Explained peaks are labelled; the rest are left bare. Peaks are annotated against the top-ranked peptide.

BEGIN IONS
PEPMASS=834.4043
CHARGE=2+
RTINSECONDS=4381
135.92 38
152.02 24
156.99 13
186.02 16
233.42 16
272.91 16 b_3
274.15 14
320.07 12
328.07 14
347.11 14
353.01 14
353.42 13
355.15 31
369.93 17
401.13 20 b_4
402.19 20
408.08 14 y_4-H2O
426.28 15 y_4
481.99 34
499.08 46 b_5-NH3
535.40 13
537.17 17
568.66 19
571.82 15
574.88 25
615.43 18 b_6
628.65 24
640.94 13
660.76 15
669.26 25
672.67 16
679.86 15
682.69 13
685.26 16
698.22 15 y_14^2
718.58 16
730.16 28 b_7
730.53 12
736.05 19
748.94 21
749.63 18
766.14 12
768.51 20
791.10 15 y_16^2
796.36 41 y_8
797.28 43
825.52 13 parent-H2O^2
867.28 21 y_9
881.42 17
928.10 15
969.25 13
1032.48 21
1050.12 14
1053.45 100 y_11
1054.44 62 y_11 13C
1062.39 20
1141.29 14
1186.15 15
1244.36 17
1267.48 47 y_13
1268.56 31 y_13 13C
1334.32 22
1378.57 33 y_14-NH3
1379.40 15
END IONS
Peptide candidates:
* SGQQDVDAALDAAHAAK	high, 99%
Chemical formula: C68H110N22O27 | Precursor mass error: +1.8 ppm | Bond coverage: 8 of 16 | From protein: Acetaldehyde dehydrogenase 2 (acoD, P46368) | Order taken from the database: G2-Q3, D5-V6, L10-A13, H14-K17

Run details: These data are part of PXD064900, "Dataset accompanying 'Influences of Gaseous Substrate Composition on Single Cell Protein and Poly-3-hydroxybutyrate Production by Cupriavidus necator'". Sample organism: Cupriavidus necator H16. Conditions of this sample: strain: H16 (ATCC 17699); material: cell pellet; medium: defined minimal medium DSM 55 modified. Digest: trypsin. MS instrument: Orbitrap Fusion Lumos. The fragment scans are low resolution (about ±0.5 m/z).